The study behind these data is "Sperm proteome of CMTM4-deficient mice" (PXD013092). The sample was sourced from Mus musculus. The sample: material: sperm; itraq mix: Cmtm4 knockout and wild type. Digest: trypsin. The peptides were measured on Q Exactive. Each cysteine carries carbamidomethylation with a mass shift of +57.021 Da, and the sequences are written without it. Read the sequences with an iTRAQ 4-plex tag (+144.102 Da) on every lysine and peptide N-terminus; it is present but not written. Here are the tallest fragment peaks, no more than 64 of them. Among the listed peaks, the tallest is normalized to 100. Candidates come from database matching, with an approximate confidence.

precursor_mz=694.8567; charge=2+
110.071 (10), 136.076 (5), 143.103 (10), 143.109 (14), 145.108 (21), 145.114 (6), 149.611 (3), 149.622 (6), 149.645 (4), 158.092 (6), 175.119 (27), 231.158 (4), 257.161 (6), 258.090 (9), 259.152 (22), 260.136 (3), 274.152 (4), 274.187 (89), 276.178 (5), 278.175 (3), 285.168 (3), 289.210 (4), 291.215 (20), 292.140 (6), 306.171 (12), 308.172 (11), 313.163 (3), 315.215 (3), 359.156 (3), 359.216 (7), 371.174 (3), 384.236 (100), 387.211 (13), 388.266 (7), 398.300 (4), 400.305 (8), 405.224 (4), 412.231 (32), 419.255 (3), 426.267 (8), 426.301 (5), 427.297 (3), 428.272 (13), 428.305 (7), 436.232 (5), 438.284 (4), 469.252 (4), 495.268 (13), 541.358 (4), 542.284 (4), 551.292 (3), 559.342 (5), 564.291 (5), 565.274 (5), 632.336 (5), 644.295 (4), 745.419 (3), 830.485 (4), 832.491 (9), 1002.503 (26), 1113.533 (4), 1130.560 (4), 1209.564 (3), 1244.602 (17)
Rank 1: NQPCISGVDVR (prob. 0.99)
Mods: only the fixed ones
Elemental formula: C54[13C]3H97N18[15N]O19S
Monoisotopic mass: 1387.7000 Da
Mass error: -0.8 ppm
Matched intensity: 37%
Bonds covered: 6 of 10
Protein match: Leucine-rich repeat-containing protein 34 (Lrrc34, Q9DAM1)
Protein's organism: Mus musculus
Observed mass: 1387.699 Da
Residues whose order the peaks leave open: P3-C4, S6-D9
Peak labels: 274.19 = y2, 175.12 = y1, 1002.50 = y9, 259.15 = b1, 145.11 = cleaved tag, 387.21 = b2, 359.22 = a2, 257.16 = y2-NH3, 158.09 = y1-NH3, 632.34 = y6, 1113.53 = y10-NH3, 231.16 = a1, 1130.56 = y10, 644.30 = b4, 745.42 = y7, 359.16 = internal-SGVD, 371.17 = internal-PCI